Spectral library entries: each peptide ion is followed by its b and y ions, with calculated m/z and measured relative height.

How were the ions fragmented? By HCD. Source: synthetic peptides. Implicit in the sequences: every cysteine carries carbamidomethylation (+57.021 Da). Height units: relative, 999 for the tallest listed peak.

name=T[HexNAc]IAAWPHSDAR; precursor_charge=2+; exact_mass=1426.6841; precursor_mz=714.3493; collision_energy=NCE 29
ProductMz & int & assignment \\
246.156 & 310 & y2 \\
341.667 & 40 & y6++ \\
505.744 & 270 & y9++ \\
682.327 & 999 & y6 \\
868.406 & 270 & y7 \\
939.443 & 100 & y8 \\
1010.480 & 430 & y9 \\

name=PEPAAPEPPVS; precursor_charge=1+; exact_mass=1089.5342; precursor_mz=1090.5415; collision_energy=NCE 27
ProductMz & int & assignment \\
227.103 & 60 & b2 \\
302.171 & 20 & y3 \\
324.155 & 60 & b3 \\
395.193 & 50 & b4 \\
399.224 & 999 & y4 \\
466.230 & 330 & b5 \\
563.282 & 50 & b6 \\
625.319 & 420 & y6 \\
692.325 & 290 & b7 \\
696.356 & 110 & y7 \\
789.378 & 30 & b8 \\
864.446 & 270 & y9 \\
985.499 & 80 & b10 \\

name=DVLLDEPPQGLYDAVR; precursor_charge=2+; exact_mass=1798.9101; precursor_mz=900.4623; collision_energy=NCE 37
ProductMz & int & assignment \\
175.119 & 160 & y1 \\
215.103 & 649 & b2 \\
274.187 & 20 & y2 \\
328.187 & 300 & b3 \\
345.224 & 380 & y3 \\
441.271 & 20 & b4 \\
460.251 & 70 & y4 \\
509.769 & 140 & y9++ \\
556.298 & 10 & b5 \\
558.296 & 270 & y10++ \\
623.315 & 100 & y5 \\
736.399 & 40 & y6 \\
793.420 & 210 & y7 \\
921.479 & 100 & y8 \\
1018.532 & 320 & y9 \\
1115.584 & 999 & y10 \\
1244.627 & 170 & y11 \\
1359.654 & 200 & y12 \\
1472.738 & 70 & y13 \\
1585.822 & 10 & y14 \\

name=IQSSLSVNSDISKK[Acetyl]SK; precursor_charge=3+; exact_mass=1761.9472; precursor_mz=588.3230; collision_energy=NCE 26
ProductMz & int & assignment \\
147.113 & 10 & y1 \\
242.150 & 160 & b2 \\
329.182 & 20 & b3 \\
404.250 & 10 & y3 \\
524.785 & 20 & y9++ \\
574.320 & 20 & y10++ \\
617.836 & 120 & y11++ \\
619.377 & 20 & y5 \\
674.378 & 60 & y12++ \\
717.894 & 120 & y13++ \\
732.461 & 20 & y6 \\
761.410 & 999 & y14++ \\
825.439 & 140 & y15++ \\
847.488 & 10 & y7 \\
934.520 & 20 & y8 \\
1048.563 & 50 & y9 \\
1147.632 & 20 & y10 \\
1234.664 & 20 & y11 \\

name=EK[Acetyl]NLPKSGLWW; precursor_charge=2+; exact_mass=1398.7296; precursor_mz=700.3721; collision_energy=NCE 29
ProductMz & int & assignment \\
205.097 & 629 & y1 \\
300.155 & 350 & b2 \\
391.176 & 320 & y2 \\
414.198 & 370 & b3 \\
527.282 & 250 & b4 \\
598.327 & 10 & b10++ \\
624.335 & 20 & b5 \\
648.314 & 20 & y5 \\
776.409 & 60 & y6 \\
873.462 & 999 & y7 \\
896.484 & 110 & b8 \\
986.546 & 100 & y8 \\
1009.568 & 290 & b9 \\
1100.589 & 220 & y9 \\
1195.647 & 100 & b10 \\

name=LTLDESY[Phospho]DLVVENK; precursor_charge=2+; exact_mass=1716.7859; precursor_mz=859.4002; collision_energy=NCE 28
ProductMz & int & assignment \\
147.113 & 180 & y1 \\
215.139 & 559 & b2 \\
261.156 & 500 & y2 \\
390.198 & 539 & y3 \\
443.250 & 200 & b4 \\
489.267 & 999 & y4 \\
588.335 & 340 & y5 \\
659.325 & 40 & b6 \\
695.792 & 40 & y11++ \\
701.419 & 140 & y6 \\
752.334 & 330 & y12++ \\
802.858 & 60 & y13++ \\
816.446 & 210 & y7 \\
1017.381 & 150 & b8 \\
1059.476 & 300 & y8 \\
1146.508 & 709 & y9 \\
1229.534 & 100 & b10 \\
1275.550 & 250 & y10 \\
1390.577 & 809 & y11 \\
1503.661 & 300 & y12 \\

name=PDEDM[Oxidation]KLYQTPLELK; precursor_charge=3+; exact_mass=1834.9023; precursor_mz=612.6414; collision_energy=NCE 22
ProductMz & int & assignment \\
147.113 & 160 & y1 \\
260.197 & 160 & y2 \\
300.192 & 120 & y5++ \\
350.716 & 60 & y6++ \\
366.647 & 210 & b6++ \\
414.745 & 70 & y7++ \\
423.189 & 180 & b7++ \\
496.277 & 150 & y8++ \\
504.721 & 150 & b8++ \\
568.750 & 210 & b9++ \\
599.376 & 629 & y5 \\
619.274 & 240 & b10++ \\
700.424 & 649 & y6 \\
732.287 & 470 & b6 \\
828.483 & 869 & y7 \\
845.371 & 999 & b7 \\
991.546 & 200 & y8 \\
1008.434 & 220 & b8 \\
1136.493 & 70 & b9 \\

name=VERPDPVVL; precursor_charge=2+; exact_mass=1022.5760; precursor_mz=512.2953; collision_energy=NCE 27
ProductMz & int & assignment \\
132.102 & 120 & y1 \\
231.170 & 280 & y2 \\
299.153 & 20 & b5++ \\
347.680 & 140 & b6++ \\
385.219 & 20 & b3 \\
397.214 & 100 & b7++ \\
446.748 & 70 & b8++ \\
597.299 & 150 & b5 \\
694.352 & 180 & b6 \\
793.420 & 999 & b7 \\
892.489 & 240 & b8 \\